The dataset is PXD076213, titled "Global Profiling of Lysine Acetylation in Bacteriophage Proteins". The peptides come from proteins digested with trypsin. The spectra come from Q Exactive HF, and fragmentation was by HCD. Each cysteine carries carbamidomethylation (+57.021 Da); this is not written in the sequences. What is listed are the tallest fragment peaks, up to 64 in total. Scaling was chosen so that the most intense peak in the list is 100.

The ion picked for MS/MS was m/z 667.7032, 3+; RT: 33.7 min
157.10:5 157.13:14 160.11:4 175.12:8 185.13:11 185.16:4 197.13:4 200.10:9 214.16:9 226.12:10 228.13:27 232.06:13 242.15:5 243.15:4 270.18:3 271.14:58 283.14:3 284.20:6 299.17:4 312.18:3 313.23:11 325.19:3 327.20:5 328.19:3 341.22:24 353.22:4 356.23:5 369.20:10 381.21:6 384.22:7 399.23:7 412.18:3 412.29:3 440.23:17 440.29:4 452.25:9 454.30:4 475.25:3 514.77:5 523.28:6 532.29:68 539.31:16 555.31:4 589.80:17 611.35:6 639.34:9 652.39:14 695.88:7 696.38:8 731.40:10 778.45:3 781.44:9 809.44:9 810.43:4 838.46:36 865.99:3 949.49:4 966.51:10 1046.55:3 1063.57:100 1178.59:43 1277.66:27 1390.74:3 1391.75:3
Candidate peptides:
- AAQIGVAIVDPQGEIVAGHR (50%)
- AAQIGVAIVDPQGELVAGHR (50%)
Observed mass: 2000.088 Da
Matched peaks for the leading candidate: 157.10 [internal-GV], 157.13 [internal-AI-CO], 175.12 [y1], 185.13 [internal-AI], 200.10 [internal-AQ], 214.16 [internal-QI-CO], 226.12 [internal-PQ], 228.13 [internal-GVA], 242.15 [internal-QI], 243.15 [a3], 270.18 [internal-IGV], 271.14 [b3], 283.14 [internal-PQG], 284.20 [internal-VAI], 299.17 [internal-QIG], 312.18 [y2], 328.19 [internal-IVD], 341.22 [internal-IGVA], 356.23 [a4], 369.20 [y3], 384.22 [b4], 399.23 [internal-AIVD], 412.18 [internal-PQGE], 475.25 [y9-NH3^2+], 523.28 [b6-NH3], 532.29 [y10^2+], 539.31 [y5], 589.80 [y11^2+], 611.35 [b7], 639.34 [y12^2+], 652.39 [y6], 695.88 [y13^2+], 696.38 [y13^2+ M+1], 731.40 [y14^2+], 781.44 [y7], 809.44 [y16^2+], 838.46 [y8], 865.99 [y17^2+], 949.49 [y9-NH3], 966.51 [y9], 1046.55 [y10-NH3], 1063.57 [y10], 1178.59 [y11], 1277.66 [y12], 1390.74 [y13], 1391.75 [y13 M+1]